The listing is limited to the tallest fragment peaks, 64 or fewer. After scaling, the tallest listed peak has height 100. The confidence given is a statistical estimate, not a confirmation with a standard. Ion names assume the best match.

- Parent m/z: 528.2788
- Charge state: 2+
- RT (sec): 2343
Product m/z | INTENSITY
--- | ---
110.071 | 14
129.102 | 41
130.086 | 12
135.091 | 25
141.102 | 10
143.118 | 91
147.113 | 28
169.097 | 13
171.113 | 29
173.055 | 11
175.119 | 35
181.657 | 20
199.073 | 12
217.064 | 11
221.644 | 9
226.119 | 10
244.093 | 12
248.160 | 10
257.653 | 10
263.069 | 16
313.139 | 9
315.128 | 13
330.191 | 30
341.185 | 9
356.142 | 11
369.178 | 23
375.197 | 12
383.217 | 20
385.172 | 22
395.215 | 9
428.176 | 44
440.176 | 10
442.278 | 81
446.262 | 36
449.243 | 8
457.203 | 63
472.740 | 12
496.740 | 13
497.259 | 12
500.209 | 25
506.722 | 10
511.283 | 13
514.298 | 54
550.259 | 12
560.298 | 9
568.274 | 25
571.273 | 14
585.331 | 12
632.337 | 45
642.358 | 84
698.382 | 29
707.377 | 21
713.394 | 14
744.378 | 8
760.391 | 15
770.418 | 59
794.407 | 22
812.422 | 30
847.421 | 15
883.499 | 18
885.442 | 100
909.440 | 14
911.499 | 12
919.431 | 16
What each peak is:
175.119 → y1 +R
514.298 → y4 +PIE
585.331 → y5 +A
642.358 → y6 +G
713.394 → y7 +A
770.418 → y8 +G
885.442 → y9 +D
171.113 → b2 +AV
143.118 → a2
226.119 → internal GAP
244.093 → internal DGA
Proposed peptide: AVDGAGAPIER
Conf.: firm, 99%
Modifications: none
Precursor error: +2.2 ppm
Cleavages seen: 7 of 10
Source protein: 5-methyltetrahydropteroyltriglutamate--homocysteine methyltransferase (metE, P9WK07)
Species: Mycobacterium tuberculosis
Residues whose order the peaks leave open: A1-V2, P8-E10

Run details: Sample species: Mycobacterium tuberculosis H37Rv. Cleavage enzyme: trypsin. Instrument: Orbitrap Eclipse.